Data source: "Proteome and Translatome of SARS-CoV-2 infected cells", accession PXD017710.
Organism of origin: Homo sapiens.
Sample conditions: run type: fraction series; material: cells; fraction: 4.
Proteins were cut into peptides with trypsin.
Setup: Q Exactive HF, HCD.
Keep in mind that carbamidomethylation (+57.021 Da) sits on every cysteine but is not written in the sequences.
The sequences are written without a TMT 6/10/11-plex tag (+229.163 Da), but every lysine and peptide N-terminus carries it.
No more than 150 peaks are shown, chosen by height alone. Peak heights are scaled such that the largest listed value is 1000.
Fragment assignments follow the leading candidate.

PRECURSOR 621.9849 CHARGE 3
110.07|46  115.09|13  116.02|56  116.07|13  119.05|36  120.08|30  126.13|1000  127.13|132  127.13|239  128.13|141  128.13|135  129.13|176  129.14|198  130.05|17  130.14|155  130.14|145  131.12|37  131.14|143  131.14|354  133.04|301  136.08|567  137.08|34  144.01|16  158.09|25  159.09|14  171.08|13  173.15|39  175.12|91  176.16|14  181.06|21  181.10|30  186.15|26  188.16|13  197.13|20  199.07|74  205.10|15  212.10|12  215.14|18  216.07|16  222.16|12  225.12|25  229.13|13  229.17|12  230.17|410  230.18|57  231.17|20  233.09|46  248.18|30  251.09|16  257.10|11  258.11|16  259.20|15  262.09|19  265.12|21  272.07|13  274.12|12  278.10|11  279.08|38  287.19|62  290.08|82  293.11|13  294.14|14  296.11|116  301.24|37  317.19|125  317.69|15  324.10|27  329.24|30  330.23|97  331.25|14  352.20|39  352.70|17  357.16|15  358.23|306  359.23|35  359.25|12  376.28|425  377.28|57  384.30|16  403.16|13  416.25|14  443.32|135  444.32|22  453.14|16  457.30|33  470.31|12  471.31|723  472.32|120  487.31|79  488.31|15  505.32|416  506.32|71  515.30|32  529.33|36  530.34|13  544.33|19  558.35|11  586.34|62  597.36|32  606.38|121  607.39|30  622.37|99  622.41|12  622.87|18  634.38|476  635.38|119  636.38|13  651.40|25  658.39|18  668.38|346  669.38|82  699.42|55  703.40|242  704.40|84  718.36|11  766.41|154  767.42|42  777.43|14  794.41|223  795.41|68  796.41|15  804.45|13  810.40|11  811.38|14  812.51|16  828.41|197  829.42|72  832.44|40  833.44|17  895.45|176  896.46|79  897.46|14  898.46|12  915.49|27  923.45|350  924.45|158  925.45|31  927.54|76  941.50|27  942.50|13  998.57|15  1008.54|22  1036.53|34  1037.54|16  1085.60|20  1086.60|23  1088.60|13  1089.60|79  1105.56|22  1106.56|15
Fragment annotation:
y1 +K 376.28
y2 +E 505.32
y3 +Y 668.38
y4 +C 828.41
y5 +L 941.50
b1 +G 287.19
b2 +A 358.23
b3 +L 471.31
b4 +Y 634.38
b5 +C 794.41
b6 +E 923.45
b7 +L 1036.53
y1-NH3 359.25
y2-H2O 487.31
y4-H2O 810.40
y4-NH3 811.38
a1 259.20
a2 330.23
a3 443.32
a4 606.38
a5 766.41
a6 895.45
a7 1008.54
internal CE-CO 262.09
internal YE-CO 265.12
internal CE-H2O 272.07
internal LC 274.12
internal CE 290.08
internal YE 293.11
internal YC-CO 296.11
internal YC 324.10
internal CEL 403.16
internal YCE 453.14
immonium C(cam) 133.04
immonium Y 136.08
whole tag 230.17
reporter ion 126.13
reporter ion 127.13
reporter ion 127.13
reporter ion 128.13
reporter ion 128.13
reporter ion 129.13
reporter ion 129.14
reporter ion 130.14
reporter ion 130.14
reporter ion 131.14
reporter ion 131.14
immonium Y isotope 137.08
whole tag isotope 231.17
b2 isotope 359.23
y1 isotope 377.28
a3 isotope 444.32
b3 isotope 472.32
y2-H2O isotope 488.31
y2 isotope 506.32
a4 isotope 607.39
b4 isotope 635.38
b4 2nd isotope 636.38
y3 isotope 669.38
a5 isotope 767.42
b5 isotope 795.41
b5 2nd isotope 796.41
y4 isotope 829.42
a6 isotope 896.46
a6 2nd isotope 897.46
a6 3rd isotope 898.46
b6 isotope 924.45
b6 2nd isotope 925.45
y5 isotope 942.50
b7 isotope 1037.54
Match: GALYCELCYEK
Confidence in the match: confident, 99%
Calculated mass: 1862.9312 Da
Precursor mass error: +0.9 ppm
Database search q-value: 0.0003
Protein's organism: Homo sapiens
Measured neutral mass: 1862.933 Da
Order not shown by the fragments: none